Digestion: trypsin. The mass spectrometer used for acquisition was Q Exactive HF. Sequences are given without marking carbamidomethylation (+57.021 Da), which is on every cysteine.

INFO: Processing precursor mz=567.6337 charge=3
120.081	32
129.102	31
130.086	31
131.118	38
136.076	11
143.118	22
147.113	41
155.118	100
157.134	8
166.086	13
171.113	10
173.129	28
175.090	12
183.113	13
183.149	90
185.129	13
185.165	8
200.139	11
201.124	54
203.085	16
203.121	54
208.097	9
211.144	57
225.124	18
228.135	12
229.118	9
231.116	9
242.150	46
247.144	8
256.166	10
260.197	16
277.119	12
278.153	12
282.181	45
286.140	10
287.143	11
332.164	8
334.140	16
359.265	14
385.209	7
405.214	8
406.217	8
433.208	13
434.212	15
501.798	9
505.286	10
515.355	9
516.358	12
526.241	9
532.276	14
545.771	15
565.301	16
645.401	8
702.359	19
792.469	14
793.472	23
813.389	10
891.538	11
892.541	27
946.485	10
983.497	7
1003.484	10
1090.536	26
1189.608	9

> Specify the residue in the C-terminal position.
Lysine, K.

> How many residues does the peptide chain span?
Its length is 16 residues.

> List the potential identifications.
VMPLAVSGPFHSSLMK - 0.99

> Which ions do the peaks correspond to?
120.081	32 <imm(F)>
129.102	31 <y(1)-H2O>
130.086	31 <y(1)-NH3>
131.118	38 <?>
136.076	11 <?>
143.118	22 <?>
147.113	41 <y(1)>
155.118	100 <?>
157.134	8 <?>
166.086	13 <?>
171.113	10 <?>
173.129	28 <?>
175.090	12 <?>
183.113	13 <?>
183.149	90 <?>
185.129	13 <?>
185.165	8 <?>
200.139	11 <?>
201.124	54 <?>
203.085	16 <?>
203.121	54 <a(2)>
208.097	9 <?>
211.144	57 <?>
225.124	18 <?>
228.135	12 <?>
229.118	9 <?>
231.116	9 <b(2)>
242.150	46 <?>
247.144	8 <?>
256.166	10 <?>
260.197	16 <?>
277.119	12 <?>
278.153	12 <y(2)>
282.181	45 <internal PLA>
286.140	10 <?>
287.143	11 <?>
332.164	8 <internal SLM>
334.140	16 <?>
359.265	14 <?>
385.209	7 <?>
405.214	8 <?>
406.217	8 <?>
433.208	13 <?>
434.212	15 <?>
501.798	9 <?>
505.286	10 <?>
515.355	9 <?>
516.358	12 <?>
526.241	9 <?>
532.276	14 <?>
545.771	15 <y(10)^2>
565.301	16 <y(5)>
645.401	8 <?>
702.359	19 <y(6)>
792.469	14 <?>
793.472	23 <?>
813.389	10 <?>
891.538	11 <?>
892.541	27 <?>
946.485	10 <y(8)>
983.497	7 <?>
1003.484	10 <?>
1090.536	26 <y(10)>
1189.608	9 <y(11)>

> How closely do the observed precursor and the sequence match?
+0.2 ppm, based on a calculated m/z of 567.6336.